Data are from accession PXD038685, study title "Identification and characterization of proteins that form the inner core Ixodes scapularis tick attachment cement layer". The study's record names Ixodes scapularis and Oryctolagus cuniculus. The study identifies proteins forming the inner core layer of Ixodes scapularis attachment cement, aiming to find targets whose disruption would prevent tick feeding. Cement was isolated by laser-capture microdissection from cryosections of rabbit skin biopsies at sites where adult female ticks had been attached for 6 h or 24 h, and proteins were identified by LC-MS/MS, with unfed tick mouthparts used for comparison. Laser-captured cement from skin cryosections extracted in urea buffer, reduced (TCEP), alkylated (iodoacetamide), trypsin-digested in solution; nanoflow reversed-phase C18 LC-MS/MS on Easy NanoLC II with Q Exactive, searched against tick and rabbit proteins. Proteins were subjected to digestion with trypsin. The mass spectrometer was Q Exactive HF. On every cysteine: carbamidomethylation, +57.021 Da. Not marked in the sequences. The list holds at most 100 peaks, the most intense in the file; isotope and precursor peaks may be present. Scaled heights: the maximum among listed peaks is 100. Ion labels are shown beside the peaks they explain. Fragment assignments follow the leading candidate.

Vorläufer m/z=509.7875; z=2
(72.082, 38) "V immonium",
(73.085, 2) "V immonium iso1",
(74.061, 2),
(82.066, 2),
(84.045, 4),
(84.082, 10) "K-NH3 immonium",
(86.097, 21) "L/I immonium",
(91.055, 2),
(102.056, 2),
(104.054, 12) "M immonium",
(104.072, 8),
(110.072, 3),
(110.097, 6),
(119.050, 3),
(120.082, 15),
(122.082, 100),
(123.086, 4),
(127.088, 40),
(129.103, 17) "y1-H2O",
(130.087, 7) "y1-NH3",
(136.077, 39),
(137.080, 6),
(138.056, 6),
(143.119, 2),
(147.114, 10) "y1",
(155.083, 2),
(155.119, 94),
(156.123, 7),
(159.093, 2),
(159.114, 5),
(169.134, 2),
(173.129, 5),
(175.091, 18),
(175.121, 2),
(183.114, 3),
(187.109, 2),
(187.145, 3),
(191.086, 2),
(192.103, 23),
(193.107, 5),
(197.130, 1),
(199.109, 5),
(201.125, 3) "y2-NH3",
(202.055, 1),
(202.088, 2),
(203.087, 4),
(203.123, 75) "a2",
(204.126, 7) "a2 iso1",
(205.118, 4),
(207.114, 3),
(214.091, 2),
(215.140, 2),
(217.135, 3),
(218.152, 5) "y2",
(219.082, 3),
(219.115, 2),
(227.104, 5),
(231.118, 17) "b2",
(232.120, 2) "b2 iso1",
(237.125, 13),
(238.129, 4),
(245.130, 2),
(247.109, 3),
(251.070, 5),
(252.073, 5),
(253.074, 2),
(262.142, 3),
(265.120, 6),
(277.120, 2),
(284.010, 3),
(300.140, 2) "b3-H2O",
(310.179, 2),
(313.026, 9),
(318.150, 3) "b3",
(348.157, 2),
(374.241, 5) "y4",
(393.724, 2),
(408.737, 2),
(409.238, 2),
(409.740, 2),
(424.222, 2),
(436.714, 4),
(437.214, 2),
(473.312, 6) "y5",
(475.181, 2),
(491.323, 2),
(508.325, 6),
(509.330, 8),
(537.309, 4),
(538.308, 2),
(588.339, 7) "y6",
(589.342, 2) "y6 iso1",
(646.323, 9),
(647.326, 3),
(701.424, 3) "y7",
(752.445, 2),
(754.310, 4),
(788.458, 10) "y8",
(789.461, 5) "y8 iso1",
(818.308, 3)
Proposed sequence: VMSIDVGVAK - 0.99
Modifications: none; Formula: C44H79N11O14S; Theoretical neutral mass: 1017.5529 Da; Precursor mass error: +7.4 ppm; Explained intensity: 32%; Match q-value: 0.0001; Species: Ixodes scapularis; Order not fixed by the main ion series: V1-M2, G7-V8